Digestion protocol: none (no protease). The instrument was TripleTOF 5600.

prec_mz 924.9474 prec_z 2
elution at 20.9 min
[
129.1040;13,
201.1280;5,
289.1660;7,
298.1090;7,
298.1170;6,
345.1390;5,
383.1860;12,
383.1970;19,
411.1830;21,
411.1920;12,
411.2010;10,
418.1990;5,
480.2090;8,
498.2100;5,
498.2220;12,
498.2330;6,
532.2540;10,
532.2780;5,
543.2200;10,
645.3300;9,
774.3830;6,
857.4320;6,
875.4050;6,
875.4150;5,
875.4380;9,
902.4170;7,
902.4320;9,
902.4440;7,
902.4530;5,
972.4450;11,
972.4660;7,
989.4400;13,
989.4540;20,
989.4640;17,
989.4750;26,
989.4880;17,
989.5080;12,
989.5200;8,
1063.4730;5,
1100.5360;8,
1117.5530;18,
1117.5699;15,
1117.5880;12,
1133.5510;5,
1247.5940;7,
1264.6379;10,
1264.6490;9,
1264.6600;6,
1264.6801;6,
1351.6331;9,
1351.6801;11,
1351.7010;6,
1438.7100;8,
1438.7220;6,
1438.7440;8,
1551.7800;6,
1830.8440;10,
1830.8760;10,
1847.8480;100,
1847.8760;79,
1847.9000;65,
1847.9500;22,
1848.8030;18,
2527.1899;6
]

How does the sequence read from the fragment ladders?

The precursor, m/z 924.9474 with charge state 2+, has neutral mass 1847.880 Da.

For the y series, read from the C-terminus and start from water plus a proton (19.018):
y2 289.1660: +270.1482 = a gap, perhaps N + R
y3 418.1990: +129.0330 = E
y4 532.2540: +114.0550 = N
y5 645.3300: +113.0760 = L/I
y6 774.3830: +129.0530 = E
y7 902.4320: +128.0490 = Q
y8 989.4640: +87.0320 = S
y9 1117.5530: +128.0890 = K
y10 1264.6379: +147.0849 = F
y11 1351.6801: +87.0422 = S
y12 1438.7100: +87.0299 = S
y13 1551.7800: +113.0700 = L/I
Whole peptide (MH+) minus the last y ion: 297.11 = a gap, not read here

b ions in order from the N-terminus, measured from a proton (1.007):
b? 298.1090: +297.1017 = a gap, not read here
b? 411.1830: +113.0740 = L/I
b? 498.2220: +87.0390 = S

Result: [297.1017 Da]LSSFKSQELNE[270.1482 Da], incomplete where a mass is shown. L = Leu or Ile.

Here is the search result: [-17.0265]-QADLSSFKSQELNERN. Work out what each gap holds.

- [-17.0265]-QAD: calculated 297.096, observed 297.1017
- RN: calculated 270.144, observed 270.1482
Whole peptide: calculated 1847.865 Da, measured 1847.880.

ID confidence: 0.99
Matched peaks: 289.1660 is y2, 298.1090 is b3, 345.1390 is int(SQE), 383.1970 is a4, 411.1830 is b4, 418.1990 is y3, 480.2090 is b5-H2O, 498.2220 is b5, 532.2540 is y4, 645.3300 is y5, 774.3830 is y6, 902.4320 is y7, 972.4450 is y8-NH3, 989.4640 is y8, 1100.5360 is y9-NH3, 1117.5530 is y9, 1247.5940 is y10-NH3, 1264.6379 is y10, 1351.6801 is y11, 1438.7100 is y12, 1551.7800 is y13